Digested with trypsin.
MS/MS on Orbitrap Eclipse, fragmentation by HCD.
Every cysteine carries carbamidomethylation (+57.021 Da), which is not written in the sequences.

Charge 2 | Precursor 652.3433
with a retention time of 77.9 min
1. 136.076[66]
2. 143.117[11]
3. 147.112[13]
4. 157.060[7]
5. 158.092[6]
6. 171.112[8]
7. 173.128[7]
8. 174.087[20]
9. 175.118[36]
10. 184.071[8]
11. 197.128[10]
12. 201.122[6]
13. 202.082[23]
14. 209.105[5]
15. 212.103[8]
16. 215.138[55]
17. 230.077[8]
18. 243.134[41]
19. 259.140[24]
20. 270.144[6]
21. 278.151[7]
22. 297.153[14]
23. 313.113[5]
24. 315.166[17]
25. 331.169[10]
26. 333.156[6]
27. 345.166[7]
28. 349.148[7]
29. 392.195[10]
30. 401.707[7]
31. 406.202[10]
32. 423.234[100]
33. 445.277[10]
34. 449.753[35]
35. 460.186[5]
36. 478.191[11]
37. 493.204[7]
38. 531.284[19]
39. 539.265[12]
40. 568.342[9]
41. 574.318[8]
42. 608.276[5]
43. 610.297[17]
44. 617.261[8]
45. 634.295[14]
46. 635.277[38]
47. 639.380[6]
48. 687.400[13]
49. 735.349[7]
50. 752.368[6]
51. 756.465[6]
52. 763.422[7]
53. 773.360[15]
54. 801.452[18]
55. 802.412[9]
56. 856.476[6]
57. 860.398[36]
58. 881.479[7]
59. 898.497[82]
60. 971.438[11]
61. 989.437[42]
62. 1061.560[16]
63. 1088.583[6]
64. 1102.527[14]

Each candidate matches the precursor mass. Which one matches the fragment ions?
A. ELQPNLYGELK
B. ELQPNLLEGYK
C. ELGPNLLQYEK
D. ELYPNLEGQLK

D. Matched b and y ions per candidate: 4 for A, 4 for B, 4 for C and 10 for D.

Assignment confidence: high
What each peak is:
136.076 → Y immonium
147.112 → y1
215.138 → a2
243.134 → b2
445.277 → y4
449.753 → y8^2
531.284 → y9^2
574.318 → y5
687.400 → y6
801.452 → y7
881.479 → y8-NH3
898.497 → y8
1061.560 → y9
Apparently also in the isolation window: NSLESYAFNMK (2+, m/z 652.30): b2 202.082, y2 278.151, b3 315.166, y3 392.195, y4 539.265, y5 610.297, y6 773.360, y7 860.398, y8 989.437, y9 1102.527